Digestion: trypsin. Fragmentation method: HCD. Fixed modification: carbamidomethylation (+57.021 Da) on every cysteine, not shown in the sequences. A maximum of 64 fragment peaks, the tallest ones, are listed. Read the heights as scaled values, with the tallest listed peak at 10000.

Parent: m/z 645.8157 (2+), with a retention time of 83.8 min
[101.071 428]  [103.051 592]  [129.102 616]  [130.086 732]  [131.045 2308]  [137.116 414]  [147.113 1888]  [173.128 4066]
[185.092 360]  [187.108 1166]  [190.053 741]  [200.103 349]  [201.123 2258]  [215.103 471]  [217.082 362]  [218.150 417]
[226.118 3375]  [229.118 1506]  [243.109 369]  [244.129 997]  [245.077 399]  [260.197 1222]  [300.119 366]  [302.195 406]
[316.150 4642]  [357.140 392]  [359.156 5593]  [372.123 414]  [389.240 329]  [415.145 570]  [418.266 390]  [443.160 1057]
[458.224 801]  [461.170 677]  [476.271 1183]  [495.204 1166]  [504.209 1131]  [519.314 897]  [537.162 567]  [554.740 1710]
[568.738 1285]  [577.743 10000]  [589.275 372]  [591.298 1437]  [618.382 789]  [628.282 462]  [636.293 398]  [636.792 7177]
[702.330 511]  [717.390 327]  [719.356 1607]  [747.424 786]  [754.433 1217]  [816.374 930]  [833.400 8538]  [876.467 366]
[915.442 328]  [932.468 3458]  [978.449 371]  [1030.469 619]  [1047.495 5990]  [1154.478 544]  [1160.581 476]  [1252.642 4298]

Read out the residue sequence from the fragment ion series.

Taking the precursor at m/z 645.8157 with its charge of 2+, we get a neutral mass of 1289.617 Da.

Series: y; read from: C-terminus; start: water plus a proton (19.018):
y1 147.113: +128.095 = K
y2 260.197: +113.084 = L/I
y3 389.240: +129.043 = E
y4 476.271: +87.031 = S
y5 591.298: +115.027 = D
y6 719.356: +128.058 = Q
y7 833.400: +114.044 = N
y8 932.468: +99.068 = V
y9 1047.495: +115.027 = D
y10 1160.581: +113.086 = L/I
Last y ion to MH+: 130.04 = S with the terminal +43.01

b-ion series, N-terminus onward, starting at 1.007 (a proton):
b1 131.045: +130.038 = S with the terminal +43.01
b2 244.129: +113.084 = L/I
b3 359.156: +115.027 = D
b4 458.224: +99.068 = V

Matched to (+43.01)-SLDVNQDSELK, 1289.610 Da calc. The mass differences alone cannot distinguish L from I.

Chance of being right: 99%
Ions assigned: 101.071: imm(Q); 103.051: a1; 129.102: y1-H2O; 130.086: y1-NH3; 131.045: b1; 147.113: y1; 187.108: int(DV-CO); 201.123: int(LD-CO); 215.103: int(DV); 217.082: int(SE); 226.118: b2-H2O; 229.118: int(LD); 243.109: int(NQ); 244.129: b2; 260.197: y2; 359.156: b3; 389.240: y3; 458.224: b4; 476.271: y4; 591.298: y5; 702.330: y6-NH3; 719.356: y6; 816.374: y7-NH3; 833.400: y7; 915.442: y8-NH3; 932.468: y8; 1030.469: y9-NH3; 1047.495: y9; 1160.581: y10